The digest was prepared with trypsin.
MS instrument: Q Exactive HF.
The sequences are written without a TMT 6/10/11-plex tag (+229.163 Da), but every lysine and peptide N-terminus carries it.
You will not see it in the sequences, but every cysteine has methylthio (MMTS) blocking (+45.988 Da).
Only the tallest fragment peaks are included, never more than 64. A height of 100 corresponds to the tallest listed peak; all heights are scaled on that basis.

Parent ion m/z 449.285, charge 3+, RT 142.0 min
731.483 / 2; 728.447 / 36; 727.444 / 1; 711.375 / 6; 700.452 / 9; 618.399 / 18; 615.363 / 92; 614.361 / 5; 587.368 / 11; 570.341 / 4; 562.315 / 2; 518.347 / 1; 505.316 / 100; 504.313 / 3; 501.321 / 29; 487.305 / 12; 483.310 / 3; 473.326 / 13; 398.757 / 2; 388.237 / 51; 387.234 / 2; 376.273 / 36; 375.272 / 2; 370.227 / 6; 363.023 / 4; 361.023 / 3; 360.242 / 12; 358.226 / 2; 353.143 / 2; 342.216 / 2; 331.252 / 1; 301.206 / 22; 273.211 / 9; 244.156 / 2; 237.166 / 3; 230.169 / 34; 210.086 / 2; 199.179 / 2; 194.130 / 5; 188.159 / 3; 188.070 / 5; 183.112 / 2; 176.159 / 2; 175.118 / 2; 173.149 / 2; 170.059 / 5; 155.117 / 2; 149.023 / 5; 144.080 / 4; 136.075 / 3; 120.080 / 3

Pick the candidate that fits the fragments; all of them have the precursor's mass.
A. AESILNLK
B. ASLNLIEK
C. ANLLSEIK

B
For the b and y ions, the match counts are 2 for A, 9 for B and 4 for C.

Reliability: very strong
Assignments:
230.17  whole tag
244.16  y2-H2O^2+
273.21  a1
301.21  b1
360.24  a2
370.23  b2-H2O
376.27  y1
388.24  b2
473.33  a3
483.31  b3-H2O
487.31  y2-H2O
501.32  b3
505.32  y2
587.37  a4
615.36  b4
618.40  y3
700.45  a5
728.45  b5
731.48  y4